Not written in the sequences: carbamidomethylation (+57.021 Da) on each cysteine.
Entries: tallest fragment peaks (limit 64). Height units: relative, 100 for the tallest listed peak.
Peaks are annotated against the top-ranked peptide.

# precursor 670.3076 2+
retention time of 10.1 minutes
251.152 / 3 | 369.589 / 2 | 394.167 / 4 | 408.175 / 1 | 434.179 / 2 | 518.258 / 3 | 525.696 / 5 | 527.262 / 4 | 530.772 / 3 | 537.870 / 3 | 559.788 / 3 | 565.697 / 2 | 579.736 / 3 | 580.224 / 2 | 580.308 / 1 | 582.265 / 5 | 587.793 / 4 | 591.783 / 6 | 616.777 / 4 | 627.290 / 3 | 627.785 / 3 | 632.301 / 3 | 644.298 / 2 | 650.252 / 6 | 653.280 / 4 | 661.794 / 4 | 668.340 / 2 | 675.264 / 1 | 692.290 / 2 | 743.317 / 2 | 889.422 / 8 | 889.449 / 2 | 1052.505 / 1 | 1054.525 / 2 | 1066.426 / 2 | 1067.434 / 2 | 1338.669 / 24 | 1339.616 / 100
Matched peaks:
518.26 → y4
632.30 → y5
889.45 → y7
1052.51 → y8
580.22 → b5
1066.43 → b9
582.27 → y9-H2O(2+)
661.79 → parent-NH3(2+)
1339.62 → parent
1067.43 → b9 iso1
Proposed sequence: SAEYEKNDEVR (probable)
Modified residues: none
Formula: C55H86N16O23
Precursor mass error: -3.4 ppm
Intensity explained: 54%
Bond coverage: 6 of 10
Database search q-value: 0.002
Measured neutral mass: 1338.601 Da
Peptide ends: one end was not made by the enzyme
Order not shown by the fragments: S1-E3, D8-E9, V10-R11

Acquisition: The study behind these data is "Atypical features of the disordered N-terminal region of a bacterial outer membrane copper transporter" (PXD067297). Sample organism: Caulobacter vibrioides NA1000. Conditions of this sample: strain: NA1000; medium: PYE. Digestion was done with trypsin. Recorded on timsTOF Pro.